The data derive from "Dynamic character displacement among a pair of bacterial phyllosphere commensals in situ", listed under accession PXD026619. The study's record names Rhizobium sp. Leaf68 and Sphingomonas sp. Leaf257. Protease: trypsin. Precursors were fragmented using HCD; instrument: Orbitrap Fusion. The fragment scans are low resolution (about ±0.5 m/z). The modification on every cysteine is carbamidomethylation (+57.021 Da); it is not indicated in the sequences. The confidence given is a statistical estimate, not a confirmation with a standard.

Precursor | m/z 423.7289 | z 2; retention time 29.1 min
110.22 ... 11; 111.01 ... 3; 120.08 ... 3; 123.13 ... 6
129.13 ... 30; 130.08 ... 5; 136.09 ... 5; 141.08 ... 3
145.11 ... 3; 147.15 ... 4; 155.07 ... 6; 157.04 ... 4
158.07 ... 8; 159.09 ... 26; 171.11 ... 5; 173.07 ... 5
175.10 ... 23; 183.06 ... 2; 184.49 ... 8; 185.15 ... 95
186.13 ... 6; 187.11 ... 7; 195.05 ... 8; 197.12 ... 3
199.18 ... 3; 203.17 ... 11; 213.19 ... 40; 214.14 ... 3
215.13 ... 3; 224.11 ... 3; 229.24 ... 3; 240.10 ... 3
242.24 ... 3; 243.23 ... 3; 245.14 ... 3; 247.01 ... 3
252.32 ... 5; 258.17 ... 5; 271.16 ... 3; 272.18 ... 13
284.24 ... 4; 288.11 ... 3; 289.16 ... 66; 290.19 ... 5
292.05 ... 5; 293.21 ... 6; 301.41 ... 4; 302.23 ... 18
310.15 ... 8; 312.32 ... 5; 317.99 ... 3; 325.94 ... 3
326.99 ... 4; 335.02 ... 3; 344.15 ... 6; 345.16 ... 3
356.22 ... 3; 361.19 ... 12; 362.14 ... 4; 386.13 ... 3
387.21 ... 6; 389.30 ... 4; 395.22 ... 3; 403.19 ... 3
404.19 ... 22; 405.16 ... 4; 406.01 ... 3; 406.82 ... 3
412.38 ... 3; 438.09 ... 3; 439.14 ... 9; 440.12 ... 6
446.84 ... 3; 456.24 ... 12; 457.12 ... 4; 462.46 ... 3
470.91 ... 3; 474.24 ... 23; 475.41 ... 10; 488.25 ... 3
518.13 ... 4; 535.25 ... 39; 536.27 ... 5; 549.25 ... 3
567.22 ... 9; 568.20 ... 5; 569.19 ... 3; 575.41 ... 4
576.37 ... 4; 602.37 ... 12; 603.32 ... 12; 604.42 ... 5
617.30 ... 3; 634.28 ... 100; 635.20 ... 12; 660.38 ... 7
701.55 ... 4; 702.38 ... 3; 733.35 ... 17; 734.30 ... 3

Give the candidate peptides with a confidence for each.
{"IVVMDGGR": "high"}

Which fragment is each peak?
  634.28 y6
  185.15 a2
  289.16 y3
  213.19 b2
  535.25 y5
  175.10 y1
  404.19 y4
  733.35 y7
  272.18 y3-NH3
  635.20 y6 isotope
  158.07 y1-NH3
  312.32 b3
  536.27 y5 isotope
  284.24 a3
  405.16 y4 isotope
  617.30 y6-NH3
  386.13 y4-H2O
  734.30 y7 isotope
  271.16 y3-H2O

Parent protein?
ABC transporter transmembrane domain-containing protein (N4G62_15170, A0ABU5LTU9, Sphingomonas sanguinis), residues 563 to 570; number of other genes with the same peptide: 4.

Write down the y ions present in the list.
y1, y3, y4, y5, y6 and y7.